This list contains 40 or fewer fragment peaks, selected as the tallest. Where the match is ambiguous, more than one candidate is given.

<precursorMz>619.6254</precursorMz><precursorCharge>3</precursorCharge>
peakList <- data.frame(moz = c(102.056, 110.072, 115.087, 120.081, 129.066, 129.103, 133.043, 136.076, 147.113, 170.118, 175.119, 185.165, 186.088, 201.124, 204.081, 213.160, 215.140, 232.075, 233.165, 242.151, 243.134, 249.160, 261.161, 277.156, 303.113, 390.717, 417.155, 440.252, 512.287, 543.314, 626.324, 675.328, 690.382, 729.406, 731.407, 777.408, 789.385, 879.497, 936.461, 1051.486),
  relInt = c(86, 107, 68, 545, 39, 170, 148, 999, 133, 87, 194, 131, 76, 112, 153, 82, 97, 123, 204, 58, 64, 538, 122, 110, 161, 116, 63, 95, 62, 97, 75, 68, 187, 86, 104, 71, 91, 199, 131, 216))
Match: YLC(+57.02)AANIDFYNHLDK (0.99)
Chemical formula: C84H121N21O25S; Bond coverage: 8 of 14; Protein's organism: Homo sapiens; Neutral mass: 1855.854 Da
Matched peaks: 147.11 y1 +K, 512.29 y4 +HLD, 626.32 y5 +N, 789.39 y6 +Y, 936.46 y7 +F, 1051.49 y8 +D, 675.33 y11^2+ +ANI, 277.16 b2 +YL, 129.10 y1-H2O, 249.16 a2, 186.09 internal AN, 204.08 internal C(+57.02)A-CO, 232.08 internal C(+57.02)A, 303.11 internal C(+57.02)AA, 417.16 internal C(+57.02)AAN, 110.07 Imm-H, 120.08 Imm-F, 133.04 Imm-C(cam), 136.08 Imm-Y

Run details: The sample derives from Homo sapiens. Sample conditions: method: Q Exactive, LC-MS/MS. The protease used was trypsin. Fragmentation = HCD.